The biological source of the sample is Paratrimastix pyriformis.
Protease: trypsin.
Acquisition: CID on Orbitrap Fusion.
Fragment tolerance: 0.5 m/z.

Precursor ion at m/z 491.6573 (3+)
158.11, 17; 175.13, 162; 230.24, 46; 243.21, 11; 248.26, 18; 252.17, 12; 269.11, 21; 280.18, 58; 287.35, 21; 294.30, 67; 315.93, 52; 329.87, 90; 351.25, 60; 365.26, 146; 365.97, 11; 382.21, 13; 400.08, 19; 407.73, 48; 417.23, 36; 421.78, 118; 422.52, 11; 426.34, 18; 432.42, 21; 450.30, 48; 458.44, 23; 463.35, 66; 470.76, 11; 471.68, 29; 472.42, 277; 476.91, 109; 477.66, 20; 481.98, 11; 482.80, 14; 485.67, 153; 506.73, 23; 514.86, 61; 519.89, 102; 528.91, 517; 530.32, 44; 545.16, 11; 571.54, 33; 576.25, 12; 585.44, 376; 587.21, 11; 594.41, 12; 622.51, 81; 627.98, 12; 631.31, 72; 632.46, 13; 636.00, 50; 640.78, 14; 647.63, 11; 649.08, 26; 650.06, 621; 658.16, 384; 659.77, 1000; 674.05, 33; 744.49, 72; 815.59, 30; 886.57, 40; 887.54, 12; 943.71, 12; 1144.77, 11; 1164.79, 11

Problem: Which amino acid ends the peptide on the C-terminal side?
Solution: It is arginine (R).

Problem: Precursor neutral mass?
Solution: Subtract 1.00728 from the m/z and multiply the result by 3: 1471.950 Da.

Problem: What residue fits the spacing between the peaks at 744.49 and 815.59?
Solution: The two peaks differ by 71.10; this matches alanine (A), residue mass 71.04.

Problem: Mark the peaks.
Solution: 175.13 [y1], 294.30 [b1^2], 329.87 [b2^2], 365.26 [b3^2], 417.23 [y3], 421.78 [b4^2], 463.35 [b5-18^2], 472.42 [b5^2], 485.67 [precursor-18^3], 519.89 [b6-18^2], 528.91 [b6^2], 530.32 [y4], 585.44 [b7^2], 631.31 [y5], 632.46 [y5+i], 650.06 [b8^2], 658.16 [b2], 744.49 [y6], 815.59 [y7], 886.57 [y8], 887.54 [y8+i]

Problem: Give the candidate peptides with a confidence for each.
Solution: [+229.1629]-K[+229.1629]AALTLLER, high

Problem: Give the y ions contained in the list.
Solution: y1, y3, y4, y5, y6, y7 and y8.

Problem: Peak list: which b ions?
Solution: b1, b2, b3, b4, b5, b6, b7 and b8.